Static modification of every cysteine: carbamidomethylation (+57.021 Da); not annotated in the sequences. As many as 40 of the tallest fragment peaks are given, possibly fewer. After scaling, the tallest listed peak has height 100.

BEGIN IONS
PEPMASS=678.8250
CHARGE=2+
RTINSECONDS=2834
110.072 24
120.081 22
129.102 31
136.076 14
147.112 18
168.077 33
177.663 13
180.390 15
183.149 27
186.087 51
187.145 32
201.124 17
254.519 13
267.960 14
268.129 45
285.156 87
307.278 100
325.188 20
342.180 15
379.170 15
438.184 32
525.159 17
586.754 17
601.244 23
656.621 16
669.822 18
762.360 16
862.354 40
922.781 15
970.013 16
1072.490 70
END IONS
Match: QGVPLNFYCMK - 99%
Mods: only the fixed ones | Formula: C61H93N15O16S2 | Error: -0.9 ppm | Share of listed intensity explained: 57% | Bonds covered: 6 of 10 | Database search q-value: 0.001 | Observed mass: 1355.635 Da | Order not shown by the fragments: Q1-G2, P4-L5, N6-F7, C9-M10
Annotation: F immonium = 120.081, y(1)-H2O = 129.102, Y immonium = 136.076, y(1) = 147.112, b(2)-H2O = 168.077, b(2) = 186.087, b(3)-NH3 = 268.129, b(3) = 285.156, int(PLN) = 325.188, y(3) = 438.184, y(4) = 601.244, p-H2O^2+ = 669.822, y(6) = 862.354, y(8) = 1072.490

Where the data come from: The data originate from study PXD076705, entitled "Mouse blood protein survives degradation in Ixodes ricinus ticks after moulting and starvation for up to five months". Species: Ixodes ricinus. Sample conditions: material: whole tick protein extract (pooled ticks). Protease: trypsin. These are HCD spectra acquired on Q Exactive HF.